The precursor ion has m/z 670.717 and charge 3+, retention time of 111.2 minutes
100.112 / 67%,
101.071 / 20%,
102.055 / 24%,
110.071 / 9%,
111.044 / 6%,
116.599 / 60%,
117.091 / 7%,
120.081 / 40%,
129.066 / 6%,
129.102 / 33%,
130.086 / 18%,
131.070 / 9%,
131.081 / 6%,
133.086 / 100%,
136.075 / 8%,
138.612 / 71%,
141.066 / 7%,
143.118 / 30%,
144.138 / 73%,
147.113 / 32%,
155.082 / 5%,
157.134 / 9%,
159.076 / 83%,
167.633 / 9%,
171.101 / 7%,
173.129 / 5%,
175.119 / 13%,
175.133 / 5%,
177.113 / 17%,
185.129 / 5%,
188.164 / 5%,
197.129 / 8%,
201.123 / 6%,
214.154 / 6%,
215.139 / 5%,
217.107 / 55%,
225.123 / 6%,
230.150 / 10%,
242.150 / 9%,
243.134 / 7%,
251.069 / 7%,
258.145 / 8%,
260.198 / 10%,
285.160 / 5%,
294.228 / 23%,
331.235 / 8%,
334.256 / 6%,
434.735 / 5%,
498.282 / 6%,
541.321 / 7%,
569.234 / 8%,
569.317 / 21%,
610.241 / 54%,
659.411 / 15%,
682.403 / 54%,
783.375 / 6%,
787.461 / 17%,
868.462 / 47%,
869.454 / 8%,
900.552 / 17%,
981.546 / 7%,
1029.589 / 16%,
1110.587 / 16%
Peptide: RNVQALE[Carbamidomethyl]IELQSQLALK [high, 90%]
Monoisotopic mass: 2009.1269 Da | Residues the ladder does not order: R1-Q4, S12-L14
Fragment matches:
m/z 682.403: b6
m/z 868.462: b7
m/z 129.102: y1-H2O
m/z 147.113: y1
m/z 102.055: imm E
m/z 569.317: b5
m/z 101.071: imm Q
m/z 130.086: y1-NH3
m/z 787.461: y7
m/z 900.552: y8
m/z 1110.587: b9
m/z 1029.589: y9
m/z 659.411: y6
m/z 260.198: y2
m/z 331.235: y3
m/z 541.321: a5
m/z 981.546: b8
m/z 498.282: b4
m/z 434.735: b7 2+
m/z 285.160: b5 2+

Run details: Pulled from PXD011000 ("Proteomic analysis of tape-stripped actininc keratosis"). Organism of origin: Homo sapiens. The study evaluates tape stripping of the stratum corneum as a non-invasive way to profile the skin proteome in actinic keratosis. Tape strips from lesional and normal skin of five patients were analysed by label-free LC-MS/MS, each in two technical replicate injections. Recorded for this sample: material: skin stratum corneum (tape strip); clinical group: normal skin. The digest was prepared with trypsin. Spectra were acquired by HCD fragmentation; the instrument was Q Exactive.